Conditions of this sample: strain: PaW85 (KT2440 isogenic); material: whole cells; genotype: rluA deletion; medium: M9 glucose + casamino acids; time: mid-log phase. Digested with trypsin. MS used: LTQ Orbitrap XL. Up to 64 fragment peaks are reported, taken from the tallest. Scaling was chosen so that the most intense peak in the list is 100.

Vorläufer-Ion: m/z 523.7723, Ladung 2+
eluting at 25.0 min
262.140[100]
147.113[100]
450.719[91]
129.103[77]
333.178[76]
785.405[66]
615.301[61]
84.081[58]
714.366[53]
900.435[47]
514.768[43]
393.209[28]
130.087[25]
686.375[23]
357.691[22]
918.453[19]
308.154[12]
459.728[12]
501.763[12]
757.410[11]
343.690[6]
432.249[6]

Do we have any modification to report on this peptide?
No modifications to list.

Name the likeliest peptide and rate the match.
TYRGHVADK
Match confidence: very high, 99%

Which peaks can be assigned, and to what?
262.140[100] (y2)
147.113[100] (y1)
450.719[91] (b8 2+)
129.103[77] (y1-H2O)
333.178[76] (y3)
785.405[66] (b7)
615.301[61] (b5)
84.081[58] (immonium K-NH3)
714.366[53] (b6)
900.435[47] (b8)
514.768[43] (p-H2O 2+)
393.209[28] (b7 2+)
130.087[25] (y1-NH3)
686.375[23] (a6)
357.691[22] (b6 2+)
918.453[19] (?)
308.154[12] (b5 2+)
459.728[12] (?)
501.763[12] (?)
757.410[11] (a7)
343.690[6] (?)
432.249[6] (y4)

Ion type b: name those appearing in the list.
b5, b6, b7 and b8.